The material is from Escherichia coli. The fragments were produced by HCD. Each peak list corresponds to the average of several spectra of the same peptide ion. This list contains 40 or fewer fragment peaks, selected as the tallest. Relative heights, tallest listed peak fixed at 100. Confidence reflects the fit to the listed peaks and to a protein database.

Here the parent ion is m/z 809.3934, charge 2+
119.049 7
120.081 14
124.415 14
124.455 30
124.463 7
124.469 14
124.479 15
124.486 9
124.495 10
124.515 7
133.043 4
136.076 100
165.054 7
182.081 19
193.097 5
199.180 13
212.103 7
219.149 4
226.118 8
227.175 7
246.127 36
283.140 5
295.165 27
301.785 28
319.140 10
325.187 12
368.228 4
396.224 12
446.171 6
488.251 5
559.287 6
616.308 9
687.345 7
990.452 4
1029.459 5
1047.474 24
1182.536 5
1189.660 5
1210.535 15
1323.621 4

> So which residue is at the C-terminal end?
Tyrosine (Y).

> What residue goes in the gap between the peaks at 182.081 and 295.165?
The gap equals 113.084 and corresponds to leucine or isoleucine (L/I), which has a residue mass of 113.084.

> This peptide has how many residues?
14 residues.

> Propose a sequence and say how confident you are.
APNLYQSSEGYLLY (0.99)

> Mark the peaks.
imm(Y) (136.076); y2 (295.165); b10 (1047.474); y1 (182.081); b11 (1210.535); int LL-CO (199.180); b4 (396.224); int PNL (325.187); int PNLYQ (616.308); int PN (212.103); b6 (687.345); int LL (227.175); b5 (559.287); int PNLY (488.251); b3 (283.140); b10-H2O (1029.459); a11 (1182.536); a4 (368.228); b12 (1323.621); b9 (990.452)